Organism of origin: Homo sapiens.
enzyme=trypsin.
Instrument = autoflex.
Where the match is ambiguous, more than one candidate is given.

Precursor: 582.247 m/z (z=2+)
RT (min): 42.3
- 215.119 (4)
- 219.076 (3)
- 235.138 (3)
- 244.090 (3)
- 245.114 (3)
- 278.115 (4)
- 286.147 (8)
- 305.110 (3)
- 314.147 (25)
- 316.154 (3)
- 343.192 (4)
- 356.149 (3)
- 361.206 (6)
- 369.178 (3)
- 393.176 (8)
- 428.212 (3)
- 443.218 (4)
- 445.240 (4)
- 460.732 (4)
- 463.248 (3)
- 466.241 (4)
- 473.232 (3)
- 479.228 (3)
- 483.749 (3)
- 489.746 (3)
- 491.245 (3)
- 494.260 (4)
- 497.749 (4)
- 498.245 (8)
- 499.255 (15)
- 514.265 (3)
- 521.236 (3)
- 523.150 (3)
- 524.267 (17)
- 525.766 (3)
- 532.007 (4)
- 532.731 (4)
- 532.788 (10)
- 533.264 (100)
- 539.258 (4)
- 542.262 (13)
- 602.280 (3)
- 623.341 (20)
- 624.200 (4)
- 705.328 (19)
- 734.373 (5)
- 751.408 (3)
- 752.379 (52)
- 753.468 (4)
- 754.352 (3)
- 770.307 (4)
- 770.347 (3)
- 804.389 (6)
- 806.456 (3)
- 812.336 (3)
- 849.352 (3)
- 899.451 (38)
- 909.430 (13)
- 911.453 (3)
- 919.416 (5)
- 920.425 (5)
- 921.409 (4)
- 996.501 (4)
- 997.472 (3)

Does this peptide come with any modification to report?
Affirmative: phosphorylation on S1.

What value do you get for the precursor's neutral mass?
1162.479 Da, calculated as (m/z − 1.00728) × 2.

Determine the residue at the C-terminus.
Lysine, i.e. K.

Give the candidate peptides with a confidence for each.
1. S(ph)PFEVYVDK, very high

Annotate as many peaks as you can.
p-H3PO4 2+: 533.264
y6: 752.379
y7: 899.451
b3-H3PO4: 314.147
y5: 623.341
b6-H3PO4: 705.328
y4: 524.267
b5-H3PO4: 542.262
y3: 361.206
b7-H3PO4: 804.389
b8-H3PO4 13C: 920.425
y6-H2O: 734.373
b8-H3PO4: 919.416
y3-H2O: 343.192
y8: 996.501
b4-H2O: 523.150
EVYV internal: 491.245
y8-H2O 2+: 489.746
y2-NH3: 245.114

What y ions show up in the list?
y3, y4, y5, y6, y7 and y8.

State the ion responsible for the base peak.
The m/z 533.264 peak is p-H3PO4 2+, meaning the whole peptide after loss of phosphoric acid.

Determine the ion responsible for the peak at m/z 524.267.
Assignment for m/z 524.267: y4, i.e. the last 4 residues (YVDK), charge 1+.

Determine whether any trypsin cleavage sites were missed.
Count: 0.